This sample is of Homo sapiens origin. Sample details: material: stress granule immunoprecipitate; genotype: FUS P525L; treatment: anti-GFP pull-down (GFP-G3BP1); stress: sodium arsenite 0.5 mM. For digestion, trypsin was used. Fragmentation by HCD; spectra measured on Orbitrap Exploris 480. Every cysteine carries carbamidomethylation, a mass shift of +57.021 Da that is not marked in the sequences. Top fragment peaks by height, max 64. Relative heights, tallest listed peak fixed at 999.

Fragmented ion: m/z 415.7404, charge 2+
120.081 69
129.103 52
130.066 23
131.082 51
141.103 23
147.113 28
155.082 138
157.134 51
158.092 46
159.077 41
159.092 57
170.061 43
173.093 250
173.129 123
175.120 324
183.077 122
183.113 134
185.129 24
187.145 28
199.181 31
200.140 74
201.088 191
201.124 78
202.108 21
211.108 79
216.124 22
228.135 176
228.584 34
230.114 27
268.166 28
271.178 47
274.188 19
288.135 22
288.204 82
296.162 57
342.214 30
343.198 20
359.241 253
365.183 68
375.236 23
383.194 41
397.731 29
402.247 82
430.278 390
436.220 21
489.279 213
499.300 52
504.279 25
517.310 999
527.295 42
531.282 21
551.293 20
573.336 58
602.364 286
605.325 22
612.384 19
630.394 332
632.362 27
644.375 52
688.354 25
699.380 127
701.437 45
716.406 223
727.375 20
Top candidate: EALSAALR
Confidence in the match: 99%
Modifications: none
Elemental formula: C35H63N11O12
Calculated monoisotopic mass: 829.4658 Da
Intensity explained: 62%
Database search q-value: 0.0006
Protein's organism: Homo sapiens
Residues whose order the peaks leave open: none
Ions assigned: 517.310 = y5, 430.278 = y4, 630.394 = y6, 175.120 = y1, 359.241 = y3, 173.093 = a2, 201.088 = b2, 183.113 = internal LS-H2O, 173.129 = internal LS-CO, 183.077 = b2-H2O, 288.204 = y2, 201.124 = internal LS, 296.162 = b3-H2O, 499.300 = y5-H2O, 131.082 = internal SA-CO, 157.134 = internal AL-CO, 271.178 = y2-NH3, 158.092 = y1-NH3, 701.437 = y7, 159.077 = internal SA, 383.194 = b4-H2O, 342.214 = y3-NH3, 230.114 = internal SAA, 185.129 = internal AL, 343.198 = internal ALSA, 612.384 = y6-H2O